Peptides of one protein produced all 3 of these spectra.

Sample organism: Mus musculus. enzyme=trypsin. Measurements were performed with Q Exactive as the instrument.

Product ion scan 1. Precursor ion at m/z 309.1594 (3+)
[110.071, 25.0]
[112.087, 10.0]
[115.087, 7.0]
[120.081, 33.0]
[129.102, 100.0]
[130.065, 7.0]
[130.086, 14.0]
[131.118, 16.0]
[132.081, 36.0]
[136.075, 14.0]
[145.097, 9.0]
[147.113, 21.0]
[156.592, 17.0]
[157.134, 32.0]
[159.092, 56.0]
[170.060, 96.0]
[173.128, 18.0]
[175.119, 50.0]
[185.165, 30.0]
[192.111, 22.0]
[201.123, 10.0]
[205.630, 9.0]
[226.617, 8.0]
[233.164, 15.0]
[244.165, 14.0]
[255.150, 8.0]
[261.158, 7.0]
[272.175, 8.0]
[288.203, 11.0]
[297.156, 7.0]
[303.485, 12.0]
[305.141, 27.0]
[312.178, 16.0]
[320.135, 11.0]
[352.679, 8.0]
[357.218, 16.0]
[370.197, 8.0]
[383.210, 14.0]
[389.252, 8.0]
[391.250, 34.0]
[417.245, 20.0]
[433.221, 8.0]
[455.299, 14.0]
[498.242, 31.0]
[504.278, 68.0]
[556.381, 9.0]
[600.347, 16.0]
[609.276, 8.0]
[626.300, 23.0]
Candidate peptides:
#1 WLQDAHR [confident]
Peak annotations:
ion	m/z
y1	175.12
y2	312.18
y2(2+)	156.59
y3(2+)	192.11
y4	498.24
y5	626.30
y6(2+)	370.20
y5-NH3	609.28
y5-NH3(2+)	305.14
a2	272.18
parent-NH3(3+)	303.49
H immonium	110.07
R-NH3 immonium	112.09
W immonium	159.09

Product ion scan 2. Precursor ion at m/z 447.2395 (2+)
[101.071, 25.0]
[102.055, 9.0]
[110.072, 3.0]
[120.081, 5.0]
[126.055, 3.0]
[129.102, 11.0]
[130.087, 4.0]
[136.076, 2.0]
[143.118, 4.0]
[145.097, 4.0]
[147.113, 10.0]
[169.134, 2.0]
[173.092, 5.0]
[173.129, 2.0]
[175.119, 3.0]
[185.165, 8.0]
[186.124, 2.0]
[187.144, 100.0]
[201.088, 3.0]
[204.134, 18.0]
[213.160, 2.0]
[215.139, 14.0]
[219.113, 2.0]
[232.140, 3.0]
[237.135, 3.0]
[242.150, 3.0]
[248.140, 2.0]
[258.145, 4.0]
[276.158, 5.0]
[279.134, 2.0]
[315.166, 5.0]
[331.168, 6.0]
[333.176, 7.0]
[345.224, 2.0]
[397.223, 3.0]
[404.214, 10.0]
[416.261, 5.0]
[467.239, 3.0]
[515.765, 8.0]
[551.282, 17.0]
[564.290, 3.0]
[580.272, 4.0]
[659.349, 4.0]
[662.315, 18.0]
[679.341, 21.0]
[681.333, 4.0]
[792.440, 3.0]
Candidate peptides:
#1 TLQFAEGK [confident]
Peak annotations:
ion	m/z
y1	147.11
y2	204.13
y3	333.18
y4	404.21
y5	551.28
y6	679.34
b2	215.14
y1-H2O	129.10
y1-NH3	130.09
y2-H2O	186.12
y3-H2O	315.17
y6-NH3	662.32
y6-H2O(2+)	331.17
a2	187.14
int AE-CO	173.09
int AE	201.09
int FA	219.11
int LQ	242.15
Q immonium	101.07
E immonium	102.06
F immonium	120.08

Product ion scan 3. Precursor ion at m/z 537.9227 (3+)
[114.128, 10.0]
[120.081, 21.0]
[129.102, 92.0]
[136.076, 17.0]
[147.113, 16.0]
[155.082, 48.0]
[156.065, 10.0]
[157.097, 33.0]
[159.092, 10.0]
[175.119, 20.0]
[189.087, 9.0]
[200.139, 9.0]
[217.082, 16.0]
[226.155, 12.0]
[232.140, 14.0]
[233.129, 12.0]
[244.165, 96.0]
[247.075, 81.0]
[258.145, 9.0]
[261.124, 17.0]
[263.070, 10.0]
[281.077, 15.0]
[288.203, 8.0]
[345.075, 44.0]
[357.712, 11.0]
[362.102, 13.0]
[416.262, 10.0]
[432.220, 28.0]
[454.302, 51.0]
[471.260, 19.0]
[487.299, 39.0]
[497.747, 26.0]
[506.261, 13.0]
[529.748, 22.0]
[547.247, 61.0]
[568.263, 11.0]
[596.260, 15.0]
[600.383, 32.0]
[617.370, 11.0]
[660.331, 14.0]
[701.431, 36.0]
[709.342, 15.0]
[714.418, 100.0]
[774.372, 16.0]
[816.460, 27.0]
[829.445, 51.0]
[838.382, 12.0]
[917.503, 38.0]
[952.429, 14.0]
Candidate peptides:
#1 SHQGWLENIDAEGR [confident]
Peak annotations:
ion	m/z
y1	175.12
y2	232.14
y4	432.22
y5	547.25
y6	660.33
y7	774.37
b5	596.26
b6	709.34
b7	838.38
b8	952.43
a5	568.26
W immonium	159.09

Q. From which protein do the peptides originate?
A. Spectrin beta chain, erythrocytic (Sptb, P15508).